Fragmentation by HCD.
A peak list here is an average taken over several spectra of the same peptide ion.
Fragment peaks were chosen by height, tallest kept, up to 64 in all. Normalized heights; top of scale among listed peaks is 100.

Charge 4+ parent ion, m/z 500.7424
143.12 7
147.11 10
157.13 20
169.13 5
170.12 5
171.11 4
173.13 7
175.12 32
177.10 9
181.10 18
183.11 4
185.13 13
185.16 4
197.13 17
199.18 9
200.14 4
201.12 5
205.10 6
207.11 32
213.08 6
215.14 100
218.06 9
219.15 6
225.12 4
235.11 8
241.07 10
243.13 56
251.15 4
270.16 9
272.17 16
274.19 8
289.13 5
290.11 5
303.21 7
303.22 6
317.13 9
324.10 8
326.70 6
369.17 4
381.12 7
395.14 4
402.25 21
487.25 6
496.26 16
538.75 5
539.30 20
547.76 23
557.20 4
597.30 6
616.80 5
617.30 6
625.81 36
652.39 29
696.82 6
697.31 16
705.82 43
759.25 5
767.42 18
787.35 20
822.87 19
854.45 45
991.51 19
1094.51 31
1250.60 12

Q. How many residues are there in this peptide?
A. Number of residues: 17.

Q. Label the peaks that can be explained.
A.
  175.12 y(1) +R
  274.19 y(2) +V
  402.25 y(3) +Q
  539.30 y(4) +H
  270.16 y(4)²⁺
  652.39 y(5) +L
  326.70 y(5)²⁺
  767.42 y(6) +D
  854.45 y(7) +S
  991.51 y(8) +H
  496.26 y(8)²⁺
  1094.51 y(9) +C
  547.76 y(9)²⁺
  597.30 y(10)²⁺ +V
  1250.60 y(11) +G
  625.81 y(11)²⁺
  705.82 y(12)²⁺ +C[Carbamidomethyl]
  787.35 y(13)²⁺ +Y
  822.87 y(14)²⁺ +A
  243.13 b(2) +IE
  487.25 y(8)-H2O²⁺
  538.75 y(9)-H2O²⁺
  616.80 y(11)-H2O²⁺
  696.82 y(12)-H2O²⁺
  697.31 y(12)-NH3²⁺
  225.12 b(2)-H2O
  215.14 a(2)
  157.13 int. IA-CO
  185.13 int. IA
  207.11 int. AY-CO
  213.08 int. CH-CO
  218.06 int. C[Carbamidomethyl]G
  235.11 int. AY
  241.07 int. CH
  251.15 int. LH
  317.13 int. C[Carbamidomethyl]GV
  324.10 int. YC[Carbamidomethyl]
  381.12 int. YC[Carbamidomethyl]G
  395.14 int. AYC[Carbamidomethyl]
  617.30 y(11)-H2O²⁺ 13C

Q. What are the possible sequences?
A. IEIAYC[Carbamidomethyl]GVCHSDLHQVR
Reliability: 85%
Lower-ranked matches: IEIAYC[Carbamidomethyl]GVCHSDIHQVR - 15%

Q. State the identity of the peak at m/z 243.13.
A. m/z 243.13 represents b(2), namely the first 2 residues (IE), charge 1+.

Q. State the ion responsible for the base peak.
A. m/z 215.14 = a(2); the first 2 residues (IE), charge 1+, minus CO.